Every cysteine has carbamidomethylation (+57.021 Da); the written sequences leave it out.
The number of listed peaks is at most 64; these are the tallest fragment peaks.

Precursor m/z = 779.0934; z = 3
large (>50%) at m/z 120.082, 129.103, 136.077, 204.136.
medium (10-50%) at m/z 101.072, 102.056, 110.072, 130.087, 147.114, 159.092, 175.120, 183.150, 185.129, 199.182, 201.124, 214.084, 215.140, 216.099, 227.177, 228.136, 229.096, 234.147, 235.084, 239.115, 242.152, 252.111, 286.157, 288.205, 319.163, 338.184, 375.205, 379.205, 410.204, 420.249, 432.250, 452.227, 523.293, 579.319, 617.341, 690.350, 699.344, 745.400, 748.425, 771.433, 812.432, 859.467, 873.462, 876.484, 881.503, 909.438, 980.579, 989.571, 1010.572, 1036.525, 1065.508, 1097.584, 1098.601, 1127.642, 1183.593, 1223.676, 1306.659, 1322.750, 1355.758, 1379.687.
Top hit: LLQSTQQSPSYIIQSQISVSK - probable, 90%
Modified residues: none | Precursor error: +6.5 ppm | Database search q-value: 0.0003 | Source protein: Acetyltransferase component of pyruvate dehydrogenase complex (LAT1, Q5AGX8) | Location: 262-282 | Species: Candida albicans | Neutral mass: 2334.258 Da
Assigned peaks:
mz,ion
147.114,y1
234.147,y2
420.249,y4
748.425,y7
876.484,y8
989.571,y9
227.177,b2
129.103,y1-18
130.087,y1-17
199.182,a2
101.072,imm(Q)
136.077,imm(Y)
Apparently also in the isolation window: ILRPTNWVFLDGK [z=2] - y2 204.136, y3 319.163, y4 432.250, y5 579.319, b7 881.503, b8 980.579, b9 1127.642, b11 1355.758

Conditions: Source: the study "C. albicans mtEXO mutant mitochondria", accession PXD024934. The sample was obtained from Candida albicans. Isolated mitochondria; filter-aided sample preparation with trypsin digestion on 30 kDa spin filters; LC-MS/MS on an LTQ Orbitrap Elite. Proteins were subjected to digestion with trypsin. Fragmentation by HCD; spectra measured on LTQ Orbitrap Elite.